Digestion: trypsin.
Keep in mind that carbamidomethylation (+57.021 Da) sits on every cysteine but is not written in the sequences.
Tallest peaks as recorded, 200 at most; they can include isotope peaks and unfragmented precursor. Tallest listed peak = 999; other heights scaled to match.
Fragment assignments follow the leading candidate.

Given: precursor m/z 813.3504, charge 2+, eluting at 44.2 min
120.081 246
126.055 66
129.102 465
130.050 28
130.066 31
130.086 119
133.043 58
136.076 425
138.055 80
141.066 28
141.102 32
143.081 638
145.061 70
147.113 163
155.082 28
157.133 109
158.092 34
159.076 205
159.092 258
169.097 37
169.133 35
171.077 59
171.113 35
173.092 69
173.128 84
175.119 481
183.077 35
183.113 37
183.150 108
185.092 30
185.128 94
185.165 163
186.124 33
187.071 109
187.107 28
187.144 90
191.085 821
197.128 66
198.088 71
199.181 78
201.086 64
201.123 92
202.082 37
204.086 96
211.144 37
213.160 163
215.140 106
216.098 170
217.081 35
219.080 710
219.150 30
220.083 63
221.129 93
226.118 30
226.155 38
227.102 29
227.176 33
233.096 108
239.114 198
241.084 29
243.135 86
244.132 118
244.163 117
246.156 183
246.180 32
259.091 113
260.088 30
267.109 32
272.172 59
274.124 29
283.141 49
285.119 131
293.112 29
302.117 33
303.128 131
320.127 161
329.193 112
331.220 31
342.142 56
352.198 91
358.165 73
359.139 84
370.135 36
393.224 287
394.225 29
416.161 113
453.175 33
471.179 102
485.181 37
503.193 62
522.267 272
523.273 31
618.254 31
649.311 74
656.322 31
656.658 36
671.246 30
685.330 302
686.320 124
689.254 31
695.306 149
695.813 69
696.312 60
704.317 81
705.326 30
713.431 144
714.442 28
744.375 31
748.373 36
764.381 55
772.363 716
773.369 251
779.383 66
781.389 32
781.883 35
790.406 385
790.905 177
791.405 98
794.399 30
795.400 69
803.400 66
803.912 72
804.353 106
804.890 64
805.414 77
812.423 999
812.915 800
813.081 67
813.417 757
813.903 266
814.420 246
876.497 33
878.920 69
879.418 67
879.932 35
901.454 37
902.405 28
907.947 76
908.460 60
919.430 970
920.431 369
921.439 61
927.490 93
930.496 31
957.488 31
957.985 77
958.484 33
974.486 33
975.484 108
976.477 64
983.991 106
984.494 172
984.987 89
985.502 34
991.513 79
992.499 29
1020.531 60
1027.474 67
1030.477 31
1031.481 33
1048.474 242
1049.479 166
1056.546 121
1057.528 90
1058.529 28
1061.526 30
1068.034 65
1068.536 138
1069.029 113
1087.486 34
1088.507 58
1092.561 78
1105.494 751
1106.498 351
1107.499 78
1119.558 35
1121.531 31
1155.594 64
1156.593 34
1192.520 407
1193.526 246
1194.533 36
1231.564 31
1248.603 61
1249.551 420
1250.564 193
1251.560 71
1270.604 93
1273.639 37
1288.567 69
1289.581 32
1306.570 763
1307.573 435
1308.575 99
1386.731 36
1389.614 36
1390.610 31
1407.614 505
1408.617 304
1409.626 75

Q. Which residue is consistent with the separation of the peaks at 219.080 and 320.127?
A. Delta = 101.047; match: threonine (T) (residue mass 101.048).

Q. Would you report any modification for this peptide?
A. No modification to report.

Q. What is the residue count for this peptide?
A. 15 residues.

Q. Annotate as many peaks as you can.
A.
y1	175.119
y2	246.156
y3	393.224
y4	522.267
y5	685.330
y6	772.363
y7	919.430
y8	1048.474
y9	1105.494
y10	1192.520
y11	1249.551
y12	1306.570
y13	1407.614
y13++	704.317
b2	219.080
b3	320.127
y1-NH3	158.092
y7-NH3	902.405
y9-H2O	1087.486
y12-H2O	1288.567
y13-H2O	1389.614
y13-H2O++	695.306
b3-H2O	302.117
b4-H2O	359.139
b5-H2O	416.161
b6-H2O	503.193
b8-H2O	689.254
a2	191.085
internal-TG-H2O	141.066
internal-GS	145.061
internal-TG	159.076
internal-GE	187.071
internal-TGG-H2O	198.088
internal-GGS	202.082
internal-TGG	216.098
internal-MT	233.096
internal-YE	293.112
internal-TGGS	303.128
imm. F	120.081
imm. Y	136.076
b2 isotope	220.083
y3 isotope	394.225
y4 isotope	523.273
y13-H2O++ isotope	695.813
y13-H2O++ 2nd isotope	696.312
y6 isotope	773.369
y7 isotope	920.431
y7 2nd isotope	921.439
y8 isotope	1049.479
y9 isotope	1106.498
y9 2nd isotope	1107.499
y10 isotope	1193.526
y10 2nd isotope	1194.533
y11 isotope	1250.564
y11 2nd isotope	1251.560
y12-H2O isotope	1289.581
y12 isotope	1307.573
y12 2nd isotope	1308.575
y13-H2O isotope	1390.610
y13 isotope	1408.617
y13 2nd isotope	1409.626

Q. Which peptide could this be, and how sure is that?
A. SMTGGSGEFSYEFAR
Est. probability: 99%

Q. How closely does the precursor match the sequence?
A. By calculation the m/z is 813.3487, which means an error of +2.1 ppm.

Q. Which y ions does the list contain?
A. y1, y2, y3, y4, y5, y6, y7, y8, y9, y10, y11, y12 and y13.

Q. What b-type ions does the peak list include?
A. b2 and b3.

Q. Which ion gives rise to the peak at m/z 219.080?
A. m/z 219.080 = b2; the first 2 residues (SM), charge 1+.